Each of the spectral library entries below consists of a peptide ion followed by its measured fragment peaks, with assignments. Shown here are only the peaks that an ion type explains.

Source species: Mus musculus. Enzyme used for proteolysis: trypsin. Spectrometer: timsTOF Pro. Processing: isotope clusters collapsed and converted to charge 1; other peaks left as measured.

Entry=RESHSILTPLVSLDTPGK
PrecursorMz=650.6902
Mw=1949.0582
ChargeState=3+
mass|Int.|ion
299.145|13|b5^2
412.223|20|b7^2
453.737|15|b8-H2O^2
454.236|22|b8-NH3^2
462.742|8|b8^2
510.242|11|b4
513.798|7|y10^2
517.263|18|y5
611.858|9|y12-H2O^2
630.348|9|y6
644.690|8|prec-H2O^3
708.399|12|b13-H2O^2
710.354|100|b6
717.370|60|y7
816.445|44|y8
924.484|26|b8
1009.563|2|y10-NH3
1026.568|39|y10
1303.711|4|b12-NH3
//
Est. probability: 99%

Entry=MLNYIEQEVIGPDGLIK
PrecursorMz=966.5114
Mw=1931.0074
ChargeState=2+
mass|Int.|ion
217.134|1|a2
245.130|2|b2
278.111|3|internal-NY
359.171|31|b3
373.279|3|y3
383.193|2|internal-IGPD
391.194|9|internal-LNY
430.300|9|y4
494.239|27|a4
504.277|5|internal-LNYI
505.209|3|b4-NH3
520.237|4|internal-NYIE
522.234|39|b4
545.327|1|y5
607.325|10|a5
618.291|5|b5-NH3
635.318|23|b5
642.380|19|y6
681.392|4|y7-H2O
699.401|100|y7
736.370|2|a6
747.338|5|b6-NH3
764.362|10|b6
778.425|2|y14-H2O^2
812.485|46|y8
875.391|2|b7-NH3
911.553|30|y9
957.489|1|prec-H2O^2
1004.436|5|b8-NH3
1021.463|17|b8
1022.584|2|y10-H2O
1040.597|23|y10
1102.530|1|b9-H2O
1103.513|2|b9-NH3
1120.533|12|b9
1150.652|2|y11-H2O
1151.632|7|y11-NH3
1168.659|21|y11
1233.614|3|b10
1279.686|5|y12-H2O
1290.646|2|b11
1297.701|36|y12
1393.759|1|y13-NH3
1410.785|13|y13
1573.840|1|y14
1687.895|2|y15
1932.019|6|prec
//
Est. probability: 99%

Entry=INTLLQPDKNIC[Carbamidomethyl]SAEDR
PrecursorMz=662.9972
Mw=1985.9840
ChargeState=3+
mass|Int.|ion
341.178|20|internal-PDK
419.185|30|y3
490.220|23|y4
560.801|30|b10-NH3^2
666.376|35|b6-NH3
683.401|58|b6
716.823|47|y12^2
898.428|18|b16-NH3^2
937.448|24|y16^2
1304.576|100|y11
1658.810|46|y14
1759.838|59|y15
//
Est. probability: 99%

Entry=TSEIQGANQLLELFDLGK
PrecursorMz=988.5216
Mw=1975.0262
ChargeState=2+
mass|Int.|ion
318.128|17|b3
431.210|21|b4
432.243|31|y4
559.271|23|b5
616.290|12|b6
669.324|10|b7-H2O
687.328|22|b7
692.391|48|y6
801.372|9|b8
821.444|42|y7
929.426|7|b9
934.519|40|y8
1042.518|6|b10
1047.600|19|y9
1155.595|6|b11
1175.672|9|y10
1417.759|14|y13
1545.823|43|y14
1658.904|16|y15
1976.014|100|prec
//
Est. probability: 99%